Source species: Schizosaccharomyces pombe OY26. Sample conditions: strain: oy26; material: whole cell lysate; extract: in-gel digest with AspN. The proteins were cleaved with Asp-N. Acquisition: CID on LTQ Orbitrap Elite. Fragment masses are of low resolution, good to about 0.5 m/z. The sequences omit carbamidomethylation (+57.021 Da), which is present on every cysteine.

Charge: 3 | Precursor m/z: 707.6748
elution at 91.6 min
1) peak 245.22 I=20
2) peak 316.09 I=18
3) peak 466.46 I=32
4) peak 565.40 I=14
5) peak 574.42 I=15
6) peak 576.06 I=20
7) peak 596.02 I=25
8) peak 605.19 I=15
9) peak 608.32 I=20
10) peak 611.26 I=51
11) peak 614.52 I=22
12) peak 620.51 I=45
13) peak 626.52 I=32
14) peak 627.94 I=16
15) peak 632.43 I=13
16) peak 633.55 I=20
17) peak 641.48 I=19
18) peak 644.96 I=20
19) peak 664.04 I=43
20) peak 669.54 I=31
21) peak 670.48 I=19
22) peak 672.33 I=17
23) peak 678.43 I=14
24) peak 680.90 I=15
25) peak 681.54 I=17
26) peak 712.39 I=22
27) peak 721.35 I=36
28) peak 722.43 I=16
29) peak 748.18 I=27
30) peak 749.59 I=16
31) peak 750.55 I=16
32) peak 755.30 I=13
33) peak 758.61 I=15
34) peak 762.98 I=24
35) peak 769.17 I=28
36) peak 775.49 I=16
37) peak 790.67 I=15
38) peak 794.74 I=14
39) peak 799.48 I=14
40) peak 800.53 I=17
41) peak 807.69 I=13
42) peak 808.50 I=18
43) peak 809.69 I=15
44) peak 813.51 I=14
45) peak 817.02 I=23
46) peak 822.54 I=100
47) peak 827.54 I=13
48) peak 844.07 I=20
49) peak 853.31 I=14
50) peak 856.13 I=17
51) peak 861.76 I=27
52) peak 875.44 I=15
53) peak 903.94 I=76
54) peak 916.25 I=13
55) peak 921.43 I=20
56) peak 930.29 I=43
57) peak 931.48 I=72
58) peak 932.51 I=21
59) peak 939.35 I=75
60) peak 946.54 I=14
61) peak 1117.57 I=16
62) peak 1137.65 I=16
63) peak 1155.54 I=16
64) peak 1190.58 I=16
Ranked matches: {"DEAYFKIHGEPLFSSHML": "99%"}
PTMs: none
Molecular formula: C98H141N23O28S
Theoretical neutral mass: 2120.0037 Da
Matched intensity: 42%
Bonds covered: 10 of 17
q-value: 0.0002
From protein: Fructose-bisphosphate aldolase (fba1, P36580)
Organism: Schizosaccharomyces pombe
Precursor neutral mass: 2120.003 Da
Interpreted peaks:
574.42  y5
721.35  y6
931.48  y8
466.46  y8^2
1117.57  y10
627.94  y11^2
903.94  y15^2
939.35  y16^2
669.54  y17^3
316.09  b3
1190.58  b10
596.02  b10^2
861.76  b15^2
930.29  b16^2
620.51  b16^3
608.32  b5-18
245.22  b2 or y2-18
626.52  y16^3 or b5
722.43  y6 13C
932.51  y8 13C